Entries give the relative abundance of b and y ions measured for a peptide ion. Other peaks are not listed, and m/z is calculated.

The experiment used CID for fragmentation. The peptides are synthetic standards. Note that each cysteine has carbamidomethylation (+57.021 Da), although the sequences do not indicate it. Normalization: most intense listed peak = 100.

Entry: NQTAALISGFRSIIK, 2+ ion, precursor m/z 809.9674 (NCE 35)
243.109 7 b2
260.197 7 y2
344.156 7 b3
373.281 5 y3
415.194 2 b4
454.272 6 y8++
460.313 7 y4
486.231 14 b5
567.356 8 y10++
580.315 9 b11++
599.315 39 b6
616.414 14 y5
623.831 8 b12++
638.393 21 y12++
680.373 18 b13++
688.917 23 y13++
712.399 10 b7
752.946 45 y14++
763.482 19 y6
799.431 6 b8
820.504 35 y7
856.452 5 b9
907.536 100 y8
1003.521 11 b10
1020.620 76 y9
1133.704 34 y10
1159.622 24 b11
1204.741 43 y11
1246.654 7 b12
1275.778 19 y12
1359.738 47 b13
1376.826 21 y13
1472.822 35 b14

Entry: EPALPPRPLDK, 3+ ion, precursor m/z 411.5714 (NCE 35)
147.113 36 y1
188.116 1 y3++
227.103 19 b2
236.642 2 y4++
262.140 14 y2
298.140 7 b3
314.692 6 y5++
363.219 93 y6++
375.224 5 y3
411.745 23 y7++
468.287 22 y8++
472.277 26 y4
503.806 71 y9++
508.277 7 b5
605.329 9 b6
628.378 12 y5
725.430 100 y6
858.483 1 b8
971.567 1 b9

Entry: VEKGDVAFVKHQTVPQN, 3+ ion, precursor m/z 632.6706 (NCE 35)
229.118 1 b2
261.119 1 y2
265.134 1 b5++
350.187 1 b7++
357.213 1 b3
358.172 33 y3
412.206 1 y7++
414.235 1 b4
423.721 1 b8++
457.241 2 y4
473.256 1 b9++
476.254 1 y8++
525.788 1 y9++
529.262 2 b5
537.303 1 b10++
558.288 1 y5
605.833 1 b11++
634.841 1 y11++
669.862 3 b12++
684.375 3 y12++
686.347 1 y6
699.367 2 b7
720.386 4 b13++
741.889 1 y13++
769.920 84 b14++
770.399 100 y14++
818.446 4 b15++
823.406 2 y7
834.447 19 y15++
846.436 2 b8
882.476 16 b16++
898.968 2 y16++
945.504 4 b9
951.501 1 y8
1050.569 1 y9
1073.599 1 b10
1197.637 1 y10
1210.658 1 b11
1268.675 1 y11
1338.716 1 b12
1367.743 1 y12
1439.764 1 b13
1538.833 1 b14
1539.791 1 y14